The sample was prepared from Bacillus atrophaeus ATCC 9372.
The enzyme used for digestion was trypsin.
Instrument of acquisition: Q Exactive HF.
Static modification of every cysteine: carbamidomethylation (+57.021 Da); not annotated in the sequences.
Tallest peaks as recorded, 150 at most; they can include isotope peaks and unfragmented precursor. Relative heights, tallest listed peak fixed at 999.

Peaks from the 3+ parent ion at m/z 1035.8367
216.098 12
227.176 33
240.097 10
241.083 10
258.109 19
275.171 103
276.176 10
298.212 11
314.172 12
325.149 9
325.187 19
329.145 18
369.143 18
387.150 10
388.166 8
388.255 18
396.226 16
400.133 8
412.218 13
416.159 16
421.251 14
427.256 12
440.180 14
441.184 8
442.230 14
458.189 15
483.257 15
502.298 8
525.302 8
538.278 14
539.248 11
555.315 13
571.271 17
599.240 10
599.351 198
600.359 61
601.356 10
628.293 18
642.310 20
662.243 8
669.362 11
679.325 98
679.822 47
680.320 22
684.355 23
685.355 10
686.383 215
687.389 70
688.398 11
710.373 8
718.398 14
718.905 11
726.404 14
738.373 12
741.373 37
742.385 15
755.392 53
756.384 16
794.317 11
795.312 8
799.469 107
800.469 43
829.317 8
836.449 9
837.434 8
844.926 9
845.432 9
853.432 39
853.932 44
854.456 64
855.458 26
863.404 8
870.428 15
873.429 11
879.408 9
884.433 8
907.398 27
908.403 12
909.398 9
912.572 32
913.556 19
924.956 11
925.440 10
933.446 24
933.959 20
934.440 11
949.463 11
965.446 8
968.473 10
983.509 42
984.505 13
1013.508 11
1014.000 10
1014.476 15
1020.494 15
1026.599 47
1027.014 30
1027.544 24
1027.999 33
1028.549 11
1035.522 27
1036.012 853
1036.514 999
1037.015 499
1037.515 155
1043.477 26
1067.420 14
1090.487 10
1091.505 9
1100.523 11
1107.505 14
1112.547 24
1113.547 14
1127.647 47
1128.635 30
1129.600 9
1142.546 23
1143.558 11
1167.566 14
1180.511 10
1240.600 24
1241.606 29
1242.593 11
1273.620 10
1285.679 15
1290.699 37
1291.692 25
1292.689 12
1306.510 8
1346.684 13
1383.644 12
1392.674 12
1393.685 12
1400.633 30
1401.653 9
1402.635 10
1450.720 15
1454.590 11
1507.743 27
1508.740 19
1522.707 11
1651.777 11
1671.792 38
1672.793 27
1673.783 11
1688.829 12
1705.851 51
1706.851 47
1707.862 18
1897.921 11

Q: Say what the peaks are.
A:
- 275.171: y3 +AGK
- 388.255: y4 +I
- 502.298: y5 +N
- 599.351: y6 +P
- 686.383: y7 +S
- 799.469: y8 +L
- 1026.599: y10 +NL
- 1127.647: y11 +T
- 1290.699: y12 +Y
- 1450.720: y13 +C
- 1507.743: y14 +G
- 1705.851: y16 +PT
- 853.432: y16(2+)
- 933.446: y17(2+) +C
- 227.176: b2 +IL
- 298.212: b3 +A
- 427.256: b4 +E
- 555.315: b5 +Q
- 684.355: b6 +E
- 755.392: b7 +A
- 854.456: b8 +V
- 983.509: b9 +E
- 1112.547: b10 +E
- 1240.600: b11 +Q
- 1400.633: b12 +C
- 669.362: y7-NH3
- 1688.829: y16-NH3
- 844.926: y16-NH3(2+)
- 538.278: b5-NH3
- 738.373: b7-NH3
- 836.449: b8-H2O
- 837.434: b8-NH3
- 216.098: internal TN
- 240.097: internal EQ-H2O
- 258.109: internal EQ
- 314.172: internal LAE
- 325.187: internal PNI
- 329.145: internal AEQ
- 387.150: internal EQE
- 396.226: internal PNIA
- 412.218: internal LSPN
- 416.159: internal CPTG
- 442.230: internal LAEQ
- 458.189: internal AEQE
- 276.176: y3 isotope
- 600.359: y6 isotope
- 601.356: y6 2nd isotope
- 685.355: b6 isotope
- 687.389: y7 isotope
- 688.398: y7 2nd isotope
- 800.469: y8 isotope
- 845.432: y16-NH3(2+) isotope
- 853.932: y16(2+) isotope
- 855.458: b8 isotope
- 984.505: b9 isotope
- 1113.547: b10 isotope
- 1241.606: b11 isotope
- 1291.692: y12 isotope
- 1292.689: y12 2nd isotope
- 1508.740: y14 isotope
- 1706.851: y16 isotope
- 1707.862: y16 2nd isotope

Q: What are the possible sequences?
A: ILAEQEAVEEQCPTGCYTNLLSPNIAGK (0.99)

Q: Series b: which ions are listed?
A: b2, b3, b4, b5, b6, b7, b8, b9, b10, b11 and b12.